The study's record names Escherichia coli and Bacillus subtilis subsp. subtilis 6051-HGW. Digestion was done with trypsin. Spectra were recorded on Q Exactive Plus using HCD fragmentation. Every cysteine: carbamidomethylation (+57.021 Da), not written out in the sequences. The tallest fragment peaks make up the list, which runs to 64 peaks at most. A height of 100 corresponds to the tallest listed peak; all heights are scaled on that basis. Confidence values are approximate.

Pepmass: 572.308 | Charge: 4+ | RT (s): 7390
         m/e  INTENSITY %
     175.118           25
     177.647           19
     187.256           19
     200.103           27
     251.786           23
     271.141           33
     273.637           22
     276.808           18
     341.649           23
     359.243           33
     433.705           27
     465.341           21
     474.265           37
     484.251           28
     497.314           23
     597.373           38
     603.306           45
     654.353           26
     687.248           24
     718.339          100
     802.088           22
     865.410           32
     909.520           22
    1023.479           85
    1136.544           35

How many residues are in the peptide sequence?
Length: 23 residues.

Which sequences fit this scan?
AGAVNAGLLAAQILSAFDEDLAR
Probability correct: 0.99

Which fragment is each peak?
175.118 is y1, 359.243 is y3, 474.265 is y4, 603.306 is y5, 718.339 is y6, 865.410 is y7, 1023.479 is y9, 1136.544 is y10, 200.103 is b3, 484.251 is b6, 654.353 is b8, 909.520 is b11, 271.141 is AAQ internal

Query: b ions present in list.
b3, b6, b8 and b11.

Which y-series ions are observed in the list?
y1, y3, y4, y5, y6, y7, y9 and y10.

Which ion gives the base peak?
Identity of m/z 718.339: y6 - the last 6 residues (DEDLAR), charge 1+.